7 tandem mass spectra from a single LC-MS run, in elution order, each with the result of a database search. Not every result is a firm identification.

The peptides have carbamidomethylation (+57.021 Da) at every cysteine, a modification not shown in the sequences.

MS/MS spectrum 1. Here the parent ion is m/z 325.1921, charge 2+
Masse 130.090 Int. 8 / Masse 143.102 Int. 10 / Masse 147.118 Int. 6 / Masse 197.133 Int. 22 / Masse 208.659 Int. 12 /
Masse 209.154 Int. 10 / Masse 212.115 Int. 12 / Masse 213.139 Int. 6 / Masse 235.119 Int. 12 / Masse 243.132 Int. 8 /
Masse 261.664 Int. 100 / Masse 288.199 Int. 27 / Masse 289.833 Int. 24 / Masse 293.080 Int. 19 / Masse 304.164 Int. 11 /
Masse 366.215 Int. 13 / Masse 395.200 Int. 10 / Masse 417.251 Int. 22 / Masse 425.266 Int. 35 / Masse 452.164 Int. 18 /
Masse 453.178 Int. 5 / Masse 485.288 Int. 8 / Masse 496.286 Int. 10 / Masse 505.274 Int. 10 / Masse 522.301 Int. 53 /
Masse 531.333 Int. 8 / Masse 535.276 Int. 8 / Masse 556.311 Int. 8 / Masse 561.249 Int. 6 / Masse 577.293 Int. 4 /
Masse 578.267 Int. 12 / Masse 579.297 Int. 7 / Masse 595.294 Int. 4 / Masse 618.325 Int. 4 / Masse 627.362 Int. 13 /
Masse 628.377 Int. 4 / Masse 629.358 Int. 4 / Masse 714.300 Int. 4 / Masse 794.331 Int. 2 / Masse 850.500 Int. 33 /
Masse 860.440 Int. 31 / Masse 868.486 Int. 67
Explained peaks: none
Best candidate: unassigned
Observed mass: 648.370 Da

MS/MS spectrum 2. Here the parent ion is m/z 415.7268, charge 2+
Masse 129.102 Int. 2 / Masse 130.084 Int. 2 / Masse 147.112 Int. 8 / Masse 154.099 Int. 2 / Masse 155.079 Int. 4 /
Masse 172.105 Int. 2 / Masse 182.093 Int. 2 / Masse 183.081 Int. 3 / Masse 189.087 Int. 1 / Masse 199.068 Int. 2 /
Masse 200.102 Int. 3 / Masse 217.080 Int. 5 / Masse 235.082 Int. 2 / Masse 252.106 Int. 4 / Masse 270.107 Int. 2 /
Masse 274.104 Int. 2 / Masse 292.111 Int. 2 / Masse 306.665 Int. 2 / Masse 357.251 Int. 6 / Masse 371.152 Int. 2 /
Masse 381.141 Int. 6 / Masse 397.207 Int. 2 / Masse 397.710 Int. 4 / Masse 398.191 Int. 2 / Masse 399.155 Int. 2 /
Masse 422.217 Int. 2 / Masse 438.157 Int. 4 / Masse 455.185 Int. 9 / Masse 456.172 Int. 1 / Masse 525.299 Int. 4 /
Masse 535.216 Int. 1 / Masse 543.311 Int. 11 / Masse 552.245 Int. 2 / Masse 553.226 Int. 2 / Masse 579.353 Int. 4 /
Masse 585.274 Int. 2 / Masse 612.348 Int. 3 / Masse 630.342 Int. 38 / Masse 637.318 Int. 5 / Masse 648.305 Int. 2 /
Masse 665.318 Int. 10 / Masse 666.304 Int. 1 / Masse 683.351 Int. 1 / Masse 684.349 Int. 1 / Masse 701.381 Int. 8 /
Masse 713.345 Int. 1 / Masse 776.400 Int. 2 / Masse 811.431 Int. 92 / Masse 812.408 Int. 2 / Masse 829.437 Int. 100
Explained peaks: y1 = 147.112, y5 = 579.353, b2 = 252.106, b5 = 585.274, y1-NH3 = 130.084, y1-H2O = 129.102, b4 = 422.217, b2-NH3 = 235.082, b6 = 684.349
Best candidate: NHGLYVK (prob. 0.40)
Observed mass: 829.439 Da

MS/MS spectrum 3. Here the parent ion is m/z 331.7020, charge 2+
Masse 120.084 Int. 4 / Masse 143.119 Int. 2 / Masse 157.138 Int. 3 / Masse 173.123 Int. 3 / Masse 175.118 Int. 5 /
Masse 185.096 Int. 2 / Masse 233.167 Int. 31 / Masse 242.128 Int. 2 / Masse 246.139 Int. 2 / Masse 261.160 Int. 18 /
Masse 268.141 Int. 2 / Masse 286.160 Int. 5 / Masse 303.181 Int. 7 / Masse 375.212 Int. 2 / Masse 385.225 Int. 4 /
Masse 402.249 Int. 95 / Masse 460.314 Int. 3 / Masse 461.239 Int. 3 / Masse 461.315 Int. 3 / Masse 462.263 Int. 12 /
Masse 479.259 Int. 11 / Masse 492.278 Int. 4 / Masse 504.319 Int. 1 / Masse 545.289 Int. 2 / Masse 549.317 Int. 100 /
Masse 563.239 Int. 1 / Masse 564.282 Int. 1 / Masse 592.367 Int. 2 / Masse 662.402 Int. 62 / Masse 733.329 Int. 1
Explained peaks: none
Best candidate: unknown
Observed mass: 661.389 Da

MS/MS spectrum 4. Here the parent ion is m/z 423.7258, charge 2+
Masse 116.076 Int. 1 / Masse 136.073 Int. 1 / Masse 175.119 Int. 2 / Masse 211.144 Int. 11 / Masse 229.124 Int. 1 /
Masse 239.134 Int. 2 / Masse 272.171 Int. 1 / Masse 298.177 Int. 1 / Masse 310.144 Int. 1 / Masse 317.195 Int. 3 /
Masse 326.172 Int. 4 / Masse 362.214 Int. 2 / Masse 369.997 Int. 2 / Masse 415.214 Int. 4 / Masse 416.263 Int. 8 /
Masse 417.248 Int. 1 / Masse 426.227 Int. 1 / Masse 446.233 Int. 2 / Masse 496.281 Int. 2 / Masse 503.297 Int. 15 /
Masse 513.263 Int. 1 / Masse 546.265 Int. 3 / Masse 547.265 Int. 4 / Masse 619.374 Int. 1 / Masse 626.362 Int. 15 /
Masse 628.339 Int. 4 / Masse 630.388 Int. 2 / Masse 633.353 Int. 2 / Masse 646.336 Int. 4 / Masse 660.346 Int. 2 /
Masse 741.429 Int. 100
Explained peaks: none
Best candidate: none found
Observed mass: 845.437 Da

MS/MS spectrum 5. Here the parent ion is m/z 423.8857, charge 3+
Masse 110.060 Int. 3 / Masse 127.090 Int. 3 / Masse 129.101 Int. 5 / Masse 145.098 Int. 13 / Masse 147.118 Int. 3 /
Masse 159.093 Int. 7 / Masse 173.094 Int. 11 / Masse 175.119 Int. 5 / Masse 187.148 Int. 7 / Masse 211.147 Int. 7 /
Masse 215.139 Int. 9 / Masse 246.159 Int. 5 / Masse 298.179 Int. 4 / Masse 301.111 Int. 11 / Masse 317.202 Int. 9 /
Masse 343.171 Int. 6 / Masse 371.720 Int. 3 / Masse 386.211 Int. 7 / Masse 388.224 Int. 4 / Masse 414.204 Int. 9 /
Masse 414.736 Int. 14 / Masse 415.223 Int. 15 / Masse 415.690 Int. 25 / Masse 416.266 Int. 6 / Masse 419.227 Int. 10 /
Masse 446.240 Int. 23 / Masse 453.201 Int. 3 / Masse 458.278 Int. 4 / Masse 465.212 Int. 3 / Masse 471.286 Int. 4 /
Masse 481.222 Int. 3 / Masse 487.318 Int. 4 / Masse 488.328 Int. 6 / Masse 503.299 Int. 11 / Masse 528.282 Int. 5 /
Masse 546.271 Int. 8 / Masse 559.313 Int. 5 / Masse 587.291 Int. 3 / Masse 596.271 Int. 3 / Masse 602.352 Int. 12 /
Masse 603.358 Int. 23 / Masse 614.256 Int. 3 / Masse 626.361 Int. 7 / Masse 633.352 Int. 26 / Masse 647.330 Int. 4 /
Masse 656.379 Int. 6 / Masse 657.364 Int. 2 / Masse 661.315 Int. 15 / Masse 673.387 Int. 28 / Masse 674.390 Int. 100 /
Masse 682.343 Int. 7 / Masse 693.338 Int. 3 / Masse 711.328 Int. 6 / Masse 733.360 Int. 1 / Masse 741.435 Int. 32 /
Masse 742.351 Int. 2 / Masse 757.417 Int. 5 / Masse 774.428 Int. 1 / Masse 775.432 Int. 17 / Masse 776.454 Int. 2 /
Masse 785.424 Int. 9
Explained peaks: none
Best candidate: unidentified
Observed mass: 1268.635 Da

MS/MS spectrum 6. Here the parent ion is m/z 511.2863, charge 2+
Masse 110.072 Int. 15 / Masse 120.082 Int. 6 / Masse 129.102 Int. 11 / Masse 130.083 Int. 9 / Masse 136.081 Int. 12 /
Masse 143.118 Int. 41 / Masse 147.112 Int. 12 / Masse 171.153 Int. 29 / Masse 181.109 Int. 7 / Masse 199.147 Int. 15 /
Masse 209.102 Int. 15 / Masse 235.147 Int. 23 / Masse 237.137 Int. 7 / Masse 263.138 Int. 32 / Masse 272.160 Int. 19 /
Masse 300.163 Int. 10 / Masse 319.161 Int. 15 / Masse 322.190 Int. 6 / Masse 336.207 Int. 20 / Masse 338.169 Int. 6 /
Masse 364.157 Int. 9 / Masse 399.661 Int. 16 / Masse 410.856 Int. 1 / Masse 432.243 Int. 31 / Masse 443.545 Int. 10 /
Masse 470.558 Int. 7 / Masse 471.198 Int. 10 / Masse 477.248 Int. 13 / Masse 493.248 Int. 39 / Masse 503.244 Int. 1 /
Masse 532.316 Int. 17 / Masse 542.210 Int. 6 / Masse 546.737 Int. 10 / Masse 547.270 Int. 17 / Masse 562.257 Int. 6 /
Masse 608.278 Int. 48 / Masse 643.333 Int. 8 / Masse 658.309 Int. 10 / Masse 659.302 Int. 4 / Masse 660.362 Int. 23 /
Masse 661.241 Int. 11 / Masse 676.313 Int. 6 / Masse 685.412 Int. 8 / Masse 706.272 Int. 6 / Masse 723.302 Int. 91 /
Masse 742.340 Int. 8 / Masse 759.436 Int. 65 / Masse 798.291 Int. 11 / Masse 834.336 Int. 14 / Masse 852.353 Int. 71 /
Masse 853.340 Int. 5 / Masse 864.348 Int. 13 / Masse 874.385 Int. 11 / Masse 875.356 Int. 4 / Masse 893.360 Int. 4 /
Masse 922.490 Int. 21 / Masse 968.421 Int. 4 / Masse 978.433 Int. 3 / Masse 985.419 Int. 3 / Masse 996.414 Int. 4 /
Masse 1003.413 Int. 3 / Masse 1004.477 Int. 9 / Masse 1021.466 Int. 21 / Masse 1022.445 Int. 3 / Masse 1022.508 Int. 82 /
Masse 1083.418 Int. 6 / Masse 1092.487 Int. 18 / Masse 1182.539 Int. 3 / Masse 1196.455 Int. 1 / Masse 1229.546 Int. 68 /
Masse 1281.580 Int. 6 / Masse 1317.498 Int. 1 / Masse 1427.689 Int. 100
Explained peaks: y7 = 759.436, b2 = 263.138, a2 = 235.147, y6 = 660.362, y8 = 922.490, y5 = 532.316, y1 = 147.112, y1-H2O = 129.102, b6-NH3 = 658.309, y6-NH3 = 643.333
Best candidate: VYVQGQSLK (prob. 0.90)
Backbone bonds with an ion: 5 of 8 | Observed mass: 1020.558 Da

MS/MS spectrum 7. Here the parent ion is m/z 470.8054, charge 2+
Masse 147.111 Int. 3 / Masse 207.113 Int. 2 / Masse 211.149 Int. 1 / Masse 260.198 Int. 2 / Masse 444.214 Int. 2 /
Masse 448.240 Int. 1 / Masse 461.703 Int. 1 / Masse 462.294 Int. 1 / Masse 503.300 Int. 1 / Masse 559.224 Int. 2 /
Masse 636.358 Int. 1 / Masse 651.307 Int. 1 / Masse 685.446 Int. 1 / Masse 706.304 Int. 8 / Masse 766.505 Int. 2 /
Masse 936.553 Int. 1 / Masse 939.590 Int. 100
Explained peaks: none
Best candidate: unknown
Observed mass: 939.596 Da

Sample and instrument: The enzyme used for digestion was trypsin.